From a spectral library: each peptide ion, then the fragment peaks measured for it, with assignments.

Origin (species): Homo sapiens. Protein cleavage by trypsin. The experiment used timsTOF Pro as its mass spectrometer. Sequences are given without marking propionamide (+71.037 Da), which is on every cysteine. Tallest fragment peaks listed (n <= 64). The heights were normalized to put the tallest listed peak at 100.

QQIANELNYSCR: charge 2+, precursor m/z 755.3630
(240.137,10)
(299.055,6)
(299.171,5) internal IAN
(325.187,9)
(329.148,6)
(331.209,6)
(352.202,14)
(353.185,17) b3-NH3+
(388.232,11)
(389.189,6)
(411.249,8)
(423.235,8) b4-H2O+
(424.220,17) b4-NH3+
(428.214,6) internal IANE
(436.197,15) y3+
(460.242,5)
(475.265,7)
(531.177,7)
(537.281,6) b5-H2O+
(538.267,8)
(562.771,11)
(599.261,32) y4+
(602.272,9)
(603.322,16)
(646.291,6)
(662.321,6)
(667.303,32) b6-NH3+
(667.333,6)
(682.830,6)
(684.824,5)
(685.333,6)
(685.369,8)
(696.285,5)
(704.372,26)
(708.412,11)
(713.302,42) y5+
(738.326,6)
(738.348,6)
(738.844,15)
(745.861,7)
(746.353,100) prec-H2O++
(746.825,6)
(748.382,5)
(757.343,11)
(765.432,11)
(800.376,6)
(826.387,34) y6+
(827.373,9)
(852.467,16)
(867.435,19)
(924.489,5)
(955.429,15) y7+
(957.427,6)
(996.454,9)
(996.480,13)
(1052.445,6) y8-NH3+
(1069.471,33) y8+
(1072.473,6)
(1107.514,6)
(1124.529,9)
(1140.509,54) y9+
(1142.489,8)
(1253.591,29) y10+
(1255.579,14)
Certainty: 99%

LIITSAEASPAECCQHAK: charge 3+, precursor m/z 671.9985
(234.154,9)
(242.116,9)
(270.107,10)
(329.183,9)
(345.177,9)
(371.158,15)
(380.219,11)
(389.167,12) internal TSAE
(403.109,9)
(420.206,8)
(428.625,8)
(442.189,11)
(460.201,8)
(461.210,15)
(472.194,10) y7-NH3++
(475.739,8)
(476.707,12)
(501.238,8)
(507.269,15)
(511.214,14)
(524.260,13)
(531.228,8)
(540.783,19)
(556.273,10)
(564.754,32) y9++
(565.251,33) y9++ iso1
(573.289,10)
(575.325,9)
(599.296,8)
(608.267,22) y10++
(608.280,10)
(609.768,13)
(616.780,14)
(620.816,11)
(632.815,10)
(644.282,12)
(646.331,12)
(655.325,14)
(663.795,10)
(664.279,12)
(708.308,12) y12++
(734.820,12) y13-H2O++
(743.828,12) y13++
(744.331,12) y13++ iso1
(787.338,12) y14++
(787.834,21) y14++ iso1
(828.404,8)
(831.357,24) y6+
(837.859,25) y15++
(883.356,14)
(894.397,25) y16++
(929.495,11)
(931.450,11)
(960.404,12) y7+
(987.462,10)
(1012.530,18)
(1013.547,12)
(1031.429,23) y8+
(1068.445,8)
(1111.486,8) y9-NH3+
(1128.487,100) y9+
(1215.527,27) y10+
(1286.558,9) y11+
(1287.562,13) y11+ iso1
Certainty: 99%

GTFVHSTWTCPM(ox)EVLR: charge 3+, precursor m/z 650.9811
(276.100,5) internal TC
(320.200,4)
(374.147,4)
(380.707,43) y6++
(381.722,3)
(387.271,5) y3+
(444.722,6)
(450.217,7)
(466.220,4)
(467.728,4) y7++
(468.733,5)
(475.205,6)
(486.240,4)
(499.771,3)
(500.754,6)
(508.778,4)
(509.735,3) y8-NH3++
(514.277,6) a5+
(516.316,15) y4+
(539.323,3)
(542.271,10) b5+
(564.266,3)
(569.345,4)
(577.933,3)
(582.272,5)
(587.261,5) b10-H2O++
(589.309,4)
(599.354,10) y5-CH4SO+
(600.350,5)
(612.293,3)
(627.661,3)
(629.307,9) b6+
(645.340,3) y5-H2O+
(647.255,5)
(663.349,24) y5+
(665.344,3)
(669.376,5)
(694.324,6)
(696.405,55) y6-CH4SO+
(713.352,6)
(730.352,19) b7+
(742.364,3)
(760.401,100) y6+
(802.413,5)
(828.421,4)
(862.915,4)
(869.467,5)
(869.492,3)
(870.407,5)
(870.457,8)
(892.482,8)
(893.417,4)
(898.423,10) b8-H2O+
(916.432,14) b8+
(917.430,15) y7-NH3+
(934.450,13) y7+
(971.492,4) y8-CH4SO+
(974.457,3)
(999.463,29) b9-H2O+
(1017.474,15) b9+
(1035.495,5) y8+
(1173.493,4)
(1191.508,3)
(1291.765,3)
Certainty: 99%

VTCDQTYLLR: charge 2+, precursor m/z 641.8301
(288.204,14) y2+
(290.084,5)
(327.134,5)
(330.156,6)
(337.150,5)
(357.160,14) b3-H2O+
(382.149,11)
(401.288,31) y3+
(408.236,5)
(414.237,7)
(418.137,6) internal CDQ
(426.197,5)
(450.156,8)
(453.178,13)
(490.200,6) b4+
(493.274,5)
(519.188,15) internal TCDQ
(532.763,6) y8-H2O++
(533.265,8) y8-NH3++
(541.772,17) y8++
(542.270,27)
(558.290,15)
(561.776,11)
(562.269,11)
(564.349,30) y4+
(583.796,6)
(584.284,5)
(592.295,36) y9++
(631.339,5)
(632.321,19)
(665.397,66) y5+
(670.386,12)
(709.439,6)
(710.436,16)
(718.372,30)
(743.388,6)
(758.403,7)
(760.415,18)
(776.426,12) y6-NH3+
(793.453,56) y6+
(807.390,9)
(827.405,9)
(831.457,16)
(833.452,12)
(838.505,12)
(840.503,5)
(848.436,6)
(859.498,7)
(890.454,10)
(891.460,17) y7-NH3+
(902.490,15)
(908.480,100) y7+
(945.477,14)
(962.491,26)
(968.557,6)
(1009.479,7)
(1049.519,11)
(1051.511,5)
(1054.506,11)
(1065.504,7) y8-NH3+
(1067.515,6)
(1082.525,78) y8+
(1183.568,28) y9+
(1193.556,6)
Certainty: 99%

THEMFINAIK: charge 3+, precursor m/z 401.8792
(221.062,4)
(228.053,6)
(228.134,6) internal IN
(233.169,4)
(239.116,12) b2+
(260.199,15) y2+
(271.181,6)
(288.579,4)
(295.107,4)
(299.173,23) internal INA
(315.165,5)
(323.211,4)
(332.238,7)
(335.109,7)
(346.138,5)
(350.145,4) b3-H2O+
(357.180,4)
(368.158,100) b3+
(370.180,4)
(375.198,6)
(376.168,7)
(380.136,4)
(386.184,5)
(407.235,4)
(411.199,11)
(411.691,5)
(423.198,4)
(425.176,4)
(426.142,10)
(427.276,5)
(428.252,30) y4-NH3+
(429.231,4)
(429.273,5)
(440.147,4)
(445.278,45) y4+
(452.199,4)
(470.203,5)
(471.207,16) a4+
(473.278,11)
(481.198,6)
(481.265,6)
(487.221,4)
(492.217,6)
(495.175,4)
(499.199,85) b4+
(500.196,11)
(517.234,8)
(541.338,14) y5-NH3+
(546.231,7)
(551.145,4)
(553.328,4)
(558.357,26)
(558.381,8)
(559.367,6)
(573.214,7)
(576.201,6)
(579.272,4)
(591.162,4)
(618.272,43) a5+
(628.236,5)
(628.258,15) b5-H2O+
(630.318,4)
(646.267,55) b5+
(670.310,10)
Certainty: 99%